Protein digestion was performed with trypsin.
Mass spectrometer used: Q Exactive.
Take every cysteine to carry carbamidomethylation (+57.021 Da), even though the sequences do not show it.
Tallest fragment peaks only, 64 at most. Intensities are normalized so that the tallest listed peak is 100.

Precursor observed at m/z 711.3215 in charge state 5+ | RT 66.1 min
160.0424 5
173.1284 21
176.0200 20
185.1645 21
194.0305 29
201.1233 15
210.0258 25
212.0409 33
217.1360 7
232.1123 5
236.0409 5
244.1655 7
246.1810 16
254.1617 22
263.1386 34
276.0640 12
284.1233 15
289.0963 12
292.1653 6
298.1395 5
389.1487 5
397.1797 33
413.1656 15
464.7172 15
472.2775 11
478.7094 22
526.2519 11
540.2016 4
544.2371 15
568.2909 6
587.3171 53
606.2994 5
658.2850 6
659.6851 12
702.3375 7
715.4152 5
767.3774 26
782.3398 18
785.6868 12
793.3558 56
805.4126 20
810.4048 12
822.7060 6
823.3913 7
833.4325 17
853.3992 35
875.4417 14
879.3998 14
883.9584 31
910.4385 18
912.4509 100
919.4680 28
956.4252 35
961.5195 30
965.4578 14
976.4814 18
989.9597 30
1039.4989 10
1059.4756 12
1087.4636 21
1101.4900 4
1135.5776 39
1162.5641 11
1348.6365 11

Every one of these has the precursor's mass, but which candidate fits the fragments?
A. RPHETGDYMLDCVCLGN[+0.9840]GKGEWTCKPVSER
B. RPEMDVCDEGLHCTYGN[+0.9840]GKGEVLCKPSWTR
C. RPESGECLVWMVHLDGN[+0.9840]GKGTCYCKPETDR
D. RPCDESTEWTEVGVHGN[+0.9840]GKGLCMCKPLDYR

The answer is A, RPHETGDYMLDCVCLGN[+0.9840]GKGEWTCKPVSER.

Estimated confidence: 0.98
Annotated peaks: 254.1617 = b2 | 389.1487 = int. LDC | 397.1797 = b7++ | 478.7094 = b8++ | 544.2371 = b9++ | 587.3171 = y5 | 658.2850 = b11++ | 715.4152 = y6 | 767.3774 = y13++ | 793.3558 = b7 | 822.7060 = y21+++ | 853.3992 = y15++ | 875.4417 = y7 | 956.4252 = b8 | 976.4814 = y8 | 989.9597 = y17++ | 1039.4989 = y18++ | 1087.4636 = b9 | 1162.5641 = y9 | 1348.6365 = y11